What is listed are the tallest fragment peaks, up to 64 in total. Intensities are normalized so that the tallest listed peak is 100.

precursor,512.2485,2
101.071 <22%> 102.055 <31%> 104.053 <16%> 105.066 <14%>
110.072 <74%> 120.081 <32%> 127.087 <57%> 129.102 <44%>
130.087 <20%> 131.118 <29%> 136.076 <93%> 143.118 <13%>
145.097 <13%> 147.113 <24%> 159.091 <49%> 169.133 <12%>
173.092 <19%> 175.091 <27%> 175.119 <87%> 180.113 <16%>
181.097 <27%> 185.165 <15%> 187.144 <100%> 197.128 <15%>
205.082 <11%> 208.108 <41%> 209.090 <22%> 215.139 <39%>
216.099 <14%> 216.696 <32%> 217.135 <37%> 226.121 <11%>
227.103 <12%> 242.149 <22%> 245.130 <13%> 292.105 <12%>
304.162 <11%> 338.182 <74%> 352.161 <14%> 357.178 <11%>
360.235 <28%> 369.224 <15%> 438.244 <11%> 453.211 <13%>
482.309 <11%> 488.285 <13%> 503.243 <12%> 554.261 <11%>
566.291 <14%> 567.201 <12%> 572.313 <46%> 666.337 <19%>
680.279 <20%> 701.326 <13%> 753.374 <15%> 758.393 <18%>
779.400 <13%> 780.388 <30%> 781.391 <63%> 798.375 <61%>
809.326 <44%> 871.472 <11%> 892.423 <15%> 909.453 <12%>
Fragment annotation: 175.119 = y1 +R; 338.182 = y2 +Y; 453.211 = y3 +D; 554.261 = y4 +T; 701.326 = y5 +F; 798.375 = y6 +P; 226.121 = b2 +QP; 208.108 = b2-H2O; 209.090 = b2-NH3; 101.071 = a1; 503.243 = precursor-H2O²⁺; 120.081 = imm(F); 136.076 = imm(Y)
Candidate: QPPFTDYR [confident, 99%]
Chemical formula: C47H66N12O14 | Monoisotopic mass: 1022.4821 Da | Precursor mass error: +0.3 ppm | Share of listed intensity explained: 28% | Cleavages seen: 6 of 7 | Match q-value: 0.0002 | Organism: Homo sapiens | Neutral mass: 1022.482 Da
Another precursor seems to contribute: SQVDHVIWPDGKR, 3+, precursor 512.94. Ions: 216.099 = b2; 360.235 = y3; 572.313 = y5; 758.393 = y6; 779.400 = b7

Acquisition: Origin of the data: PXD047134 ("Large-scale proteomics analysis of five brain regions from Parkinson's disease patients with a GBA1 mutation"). Sample organism: Homo sapiens. Sample details: material: brain tissue; clinical group: idiopathic Parkinson's disease. Peptides were produced with trypsin as the protease. Note that the data were acquired on Q Exactive HF with HCD fragmentation.